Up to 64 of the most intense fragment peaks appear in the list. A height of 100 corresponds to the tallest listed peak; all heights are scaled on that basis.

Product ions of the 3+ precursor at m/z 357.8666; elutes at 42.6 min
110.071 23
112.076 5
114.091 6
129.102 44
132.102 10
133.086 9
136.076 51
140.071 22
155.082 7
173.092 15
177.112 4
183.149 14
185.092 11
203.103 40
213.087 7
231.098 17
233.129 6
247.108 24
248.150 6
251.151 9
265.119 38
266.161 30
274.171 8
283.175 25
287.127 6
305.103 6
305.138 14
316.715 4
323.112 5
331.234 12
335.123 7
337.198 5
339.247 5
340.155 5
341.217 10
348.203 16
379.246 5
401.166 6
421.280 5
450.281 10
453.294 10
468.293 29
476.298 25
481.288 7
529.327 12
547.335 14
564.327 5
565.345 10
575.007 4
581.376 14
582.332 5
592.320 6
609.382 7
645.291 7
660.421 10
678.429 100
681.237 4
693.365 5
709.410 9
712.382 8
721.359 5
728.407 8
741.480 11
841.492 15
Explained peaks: 132.102 y1; 331.234 y3; 468.293 y4; 581.376 y5; 678.429 y6; 841.492 y7; 231.098 b2; 114.091 y1-H2O; 450.281 y4-H2O; 213.087 b2-H2O; 203.103 a2; 337.198 internal-HKA; 348.203 internal-PLH; 379.246 internal-LHK; 476.298 internal-PLHK; 547.335 internal-PLHKA; 110.071 H immonium; 136.076 Y immonium
ID: TEYPLHKAI
Assignment confidence: 99%
Molecular formula: C50H78N12O14
Theoretical neutral mass: 1070.5760 Da
Mass error: +1.8 ppm
Intensity explained: 45%
Taxon: Homo sapiens
Precursor neutral mass: 1070.578 Da
Order not fixed by the main ion series: T1-E2, K7-A8

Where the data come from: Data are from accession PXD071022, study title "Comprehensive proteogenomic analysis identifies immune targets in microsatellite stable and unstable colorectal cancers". The origin of the sample is Homo sapiens. Frozen tumour tissue was homogenised and lysed in CHAPS. MHC I complexes were immunoprecipitated with W6/32, eluted with acid and peptides desalted on C18 stage tips. Runs used a nanoLC Aurora 25 cm C18 column with a 106 min gradient on an Orbitrap Ascend in DDA mode. The peptides were not produced by a protease digestion step. MS instrument: Orbitrap Ascend.